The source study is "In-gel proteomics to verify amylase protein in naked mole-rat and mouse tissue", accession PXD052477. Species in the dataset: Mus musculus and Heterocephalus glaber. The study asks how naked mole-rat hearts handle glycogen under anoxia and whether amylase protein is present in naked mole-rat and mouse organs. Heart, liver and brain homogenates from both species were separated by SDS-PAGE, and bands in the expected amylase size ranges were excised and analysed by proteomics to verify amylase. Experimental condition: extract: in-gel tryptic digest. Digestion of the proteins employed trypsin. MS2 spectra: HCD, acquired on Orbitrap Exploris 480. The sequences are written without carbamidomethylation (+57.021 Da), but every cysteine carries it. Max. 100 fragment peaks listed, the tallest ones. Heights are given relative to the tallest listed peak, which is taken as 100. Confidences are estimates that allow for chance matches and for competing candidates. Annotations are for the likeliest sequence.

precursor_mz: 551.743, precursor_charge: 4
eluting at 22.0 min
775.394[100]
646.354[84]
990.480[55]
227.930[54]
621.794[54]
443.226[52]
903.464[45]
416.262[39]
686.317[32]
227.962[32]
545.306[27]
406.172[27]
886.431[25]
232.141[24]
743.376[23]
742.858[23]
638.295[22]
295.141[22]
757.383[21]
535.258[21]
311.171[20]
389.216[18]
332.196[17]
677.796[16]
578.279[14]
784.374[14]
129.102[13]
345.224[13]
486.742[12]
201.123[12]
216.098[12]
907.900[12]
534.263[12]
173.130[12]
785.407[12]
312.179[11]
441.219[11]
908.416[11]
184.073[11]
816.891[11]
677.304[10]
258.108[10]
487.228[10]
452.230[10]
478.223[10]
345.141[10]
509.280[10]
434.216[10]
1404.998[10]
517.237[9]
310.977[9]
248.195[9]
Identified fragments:
mz,ion
312.179,y2 +HR
441.219,y3 +E
578.279,y9++
621.794,y10++ +S
686.317,y11++ +E
742.858,y12++ +L
677.796,y11-NH3++
Best candidate: NNPSCM[Oxidation]LESSNRLDEEHR
Est. probability: 0.90
Modifications: oxidation on M6
Molecular formula: C85H138N30O35S2
Calculated monoisotopic mass: 2202.9382 Da
Intensity explained: 14%
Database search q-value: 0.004
Precursor neutral mass: 2202.943 Da
Order taken from the database: N1-M6, S10-E15, H17-R18